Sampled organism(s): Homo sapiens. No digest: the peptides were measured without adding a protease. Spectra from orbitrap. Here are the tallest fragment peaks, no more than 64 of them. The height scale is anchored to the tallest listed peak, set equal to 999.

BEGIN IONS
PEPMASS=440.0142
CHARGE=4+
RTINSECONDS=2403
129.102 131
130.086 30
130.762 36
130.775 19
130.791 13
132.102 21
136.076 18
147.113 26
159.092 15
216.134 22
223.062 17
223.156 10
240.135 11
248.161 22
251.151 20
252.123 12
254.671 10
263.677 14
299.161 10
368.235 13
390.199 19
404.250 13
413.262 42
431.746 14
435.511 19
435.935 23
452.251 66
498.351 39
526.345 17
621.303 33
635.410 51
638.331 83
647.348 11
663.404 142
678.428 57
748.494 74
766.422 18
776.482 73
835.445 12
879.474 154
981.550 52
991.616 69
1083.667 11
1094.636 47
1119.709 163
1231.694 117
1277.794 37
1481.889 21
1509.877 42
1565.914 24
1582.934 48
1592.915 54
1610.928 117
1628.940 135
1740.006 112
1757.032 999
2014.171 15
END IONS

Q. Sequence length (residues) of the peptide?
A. 14 residues.

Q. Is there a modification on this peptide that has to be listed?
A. Negative.

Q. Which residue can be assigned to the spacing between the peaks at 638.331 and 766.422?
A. Taking the difference yields 128.091, in agreement with lysine (K), residue mass 128.095.

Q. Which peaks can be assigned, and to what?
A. 147.113 is y1, 248.161 is y2, 452.251 is y4, 638.331 is y5, 766.422 is y6, 981.550 is y8, 1094.636 is y9, 1231.694 is y10, 413.262 is b3, 526.345 is b4, 263.677 is b4++, 663.404 is b5, 776.482 is b6, 991.616 is b8, 1119.709 is b9, 435.935 is b10+++, 1509.877 is b12, 1610.928 is b13, 129.102 is y1-H2O, 130.086 is y1-NH3, 621.303 is y5-NH3, 1582.934 is y13-H2O, 254.671 is b4-H2O++, 1592.915 is b13-H2O, 498.351 is a4, 635.410 is a5, 748.494 is a6, 1481.889 is a12, 435.511 is prec-H2O++++, 1757.032 is prec, 159.092 is immonium W

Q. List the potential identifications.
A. RQKIHISKKWGFTK (prob. 0.99)

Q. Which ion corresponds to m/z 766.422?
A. m/z: 766.422 | Ion: y6 | Description: the last 6 residues (KWGFTK), charge 1+